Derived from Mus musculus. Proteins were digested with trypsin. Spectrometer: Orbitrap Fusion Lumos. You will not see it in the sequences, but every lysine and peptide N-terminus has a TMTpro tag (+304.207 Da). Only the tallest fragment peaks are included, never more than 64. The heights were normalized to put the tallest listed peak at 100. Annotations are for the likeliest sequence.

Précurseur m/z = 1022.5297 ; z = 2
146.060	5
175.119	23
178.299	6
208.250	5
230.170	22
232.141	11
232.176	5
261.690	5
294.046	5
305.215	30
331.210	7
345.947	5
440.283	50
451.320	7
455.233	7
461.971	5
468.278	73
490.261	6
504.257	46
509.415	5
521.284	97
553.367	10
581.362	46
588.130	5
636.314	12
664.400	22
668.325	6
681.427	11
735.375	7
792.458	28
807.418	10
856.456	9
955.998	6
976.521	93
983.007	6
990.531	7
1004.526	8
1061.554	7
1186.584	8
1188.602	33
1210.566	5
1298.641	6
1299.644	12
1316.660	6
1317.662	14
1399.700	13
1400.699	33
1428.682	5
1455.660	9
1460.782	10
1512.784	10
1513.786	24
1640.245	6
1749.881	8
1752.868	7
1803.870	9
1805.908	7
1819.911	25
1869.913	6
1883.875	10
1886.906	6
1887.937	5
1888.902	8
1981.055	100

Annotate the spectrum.
175.12 -> y1 +R; 232.14 -> y2 +G; 331.21 -> y3 +V; 521.28 -> y4 +W(+3.99); 636.31 -> y5 +D; 735.38 -> y6 +V; 976.52 -> y9 +GLA; 1188.60 -> y11 +PD; 1316.66 -> y12 +Q; 468.28 -> b1 +Y; 581.36 -> b2 +L; 856.46 -> b4 +M(+15.99)Q; 504.26 -> y4-NH3; 1298.64 -> y12-H2O; 1299.64 -> y12-NH3; 1399.70 -> y13-CH4SO; 1512.78 -> y14-CH4SO; 664.40 -> b3-CH4SO; 792.46 -> b4-CH4SO; 1061.55 -> b7-CH4SO; 440.28 -> a1; 553.37 -> a2; 990.53 -> p-CH4SO 2+; 305.22 -> tag ion

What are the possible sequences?
1) YLM(+15.99)QPDGLAVDW(+3.99)VGR | 90%